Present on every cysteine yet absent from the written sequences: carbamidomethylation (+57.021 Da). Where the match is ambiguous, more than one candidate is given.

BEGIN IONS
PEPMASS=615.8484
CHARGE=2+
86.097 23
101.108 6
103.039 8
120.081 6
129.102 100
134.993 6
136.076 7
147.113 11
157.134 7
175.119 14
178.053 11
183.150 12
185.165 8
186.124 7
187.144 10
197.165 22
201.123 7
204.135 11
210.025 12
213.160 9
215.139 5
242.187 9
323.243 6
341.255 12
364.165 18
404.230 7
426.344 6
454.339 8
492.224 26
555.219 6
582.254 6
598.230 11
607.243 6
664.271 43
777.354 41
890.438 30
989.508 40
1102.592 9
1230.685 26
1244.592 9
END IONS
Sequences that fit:
1. KLVIIGDGACGK (low, 50%)
2. KIVILGDGACGK (low, 50%)
The I/L forms fit the peaks equally well.
Precursor neutral mass: 1229.682 Da
Annotated peaks (top candidate): 86.097 is immonium L/I | 101.108 is a1 | 129.102 is y1-H2O | 147.113 is y1 | 185.165 is LV-CO internal | 186.124 is y2-H2O | 204.135 is y2 | 213.160 is LV internal | 242.187 is b2 | 323.243 is b3-H2O | 341.255 is b3 | 364.165 is y3 | 426.344 is a4 | 454.339 is b4 | 492.224 is y5 | 664.271 is y7 | 777.354 is y8 | 890.438 is y9 | 989.508 is y10 | 1102.592 is y11 | 1230.685 is p

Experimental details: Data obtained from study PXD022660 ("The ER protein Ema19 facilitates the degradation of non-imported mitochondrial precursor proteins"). Species in the dataset: Chlamydomonas reinhardtii and Saccharomyces cerevisiae. Sample conditions: material: cell lysate; medium: full medium with 2% glucose; extract: GFP-Trap co-immunoprecipitation, on-bead tryptic digest. Digestion protease: trypsin. Spectrometer: Q Exactive HF. Where isotope peaks gave a fragment's charge, it was converted to its singly charged m/z.